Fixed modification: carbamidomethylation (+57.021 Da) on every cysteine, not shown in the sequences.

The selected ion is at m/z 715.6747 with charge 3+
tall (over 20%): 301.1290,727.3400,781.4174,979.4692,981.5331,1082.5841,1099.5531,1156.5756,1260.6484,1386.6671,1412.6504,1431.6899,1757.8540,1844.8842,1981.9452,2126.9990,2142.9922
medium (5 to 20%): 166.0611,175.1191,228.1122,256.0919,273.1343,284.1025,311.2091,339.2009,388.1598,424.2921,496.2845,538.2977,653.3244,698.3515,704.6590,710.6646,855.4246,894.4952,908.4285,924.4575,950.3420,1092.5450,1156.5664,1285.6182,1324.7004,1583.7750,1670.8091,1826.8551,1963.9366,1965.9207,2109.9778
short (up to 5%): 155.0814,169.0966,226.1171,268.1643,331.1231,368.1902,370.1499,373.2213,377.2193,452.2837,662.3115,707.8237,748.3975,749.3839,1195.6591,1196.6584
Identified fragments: 175.1191: y1 | 538.2977: y4 | 653.3244: y5 | 781.4174: y6 | 894.4952: y7 | 981.5331: y8 | 1082.5841: y9 | 1195.6591: y10 | 1324.7004: y11 | 1583.7750: y14 | 1670.8091: y15 | 1757.8540: y16 | 1844.8842: y17 | 1981.9452: y18 | 301.1290: b2 | 388.1598: b3 | 950.3420: b9 | 1826.8551: y17-H2O | 1963.9366: y18-H2O | 370.1499: b3-H2O | 273.1343: a2 | 1196.6584: y10 13C
Call: YHSSSSGDELTSLKDYVTR (secure)
Mods: none
Formula: C91H141N25O35
Matched intensity: 40%
Measured neutral mass: 2144.002 Da
Residues whose order the peaks leave open: S6-D8, Y16-T18

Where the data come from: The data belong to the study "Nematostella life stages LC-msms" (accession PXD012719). The sample is from Nematostella vectensis. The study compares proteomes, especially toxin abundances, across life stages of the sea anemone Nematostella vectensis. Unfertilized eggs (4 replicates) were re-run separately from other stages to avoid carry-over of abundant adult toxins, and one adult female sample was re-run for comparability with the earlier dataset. The digestion used trypsin. Mass spectrometer used: Q Exactive. Multiply charged fragments may be listed at their singly charged m/z, since the data were charge-deconvoluted.